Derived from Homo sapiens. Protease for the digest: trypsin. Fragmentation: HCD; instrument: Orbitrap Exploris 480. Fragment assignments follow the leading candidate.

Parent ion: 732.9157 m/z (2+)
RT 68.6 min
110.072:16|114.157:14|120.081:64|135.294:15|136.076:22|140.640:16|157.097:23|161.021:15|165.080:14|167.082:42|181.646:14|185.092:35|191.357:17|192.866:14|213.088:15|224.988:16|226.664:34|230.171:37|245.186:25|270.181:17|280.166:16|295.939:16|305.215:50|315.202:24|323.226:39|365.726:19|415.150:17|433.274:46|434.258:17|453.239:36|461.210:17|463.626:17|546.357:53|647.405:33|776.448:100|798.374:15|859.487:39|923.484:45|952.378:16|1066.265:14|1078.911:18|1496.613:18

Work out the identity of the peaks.
245.186  y2
305.215  cleaved tag
433.274  b1
546.357  b2
647.405  b3
776.448  b4
859.487  b5-CH4SO
923.484  b5

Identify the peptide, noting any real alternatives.
(tmtpro)-QLTEM(ox)LPSIL (99%)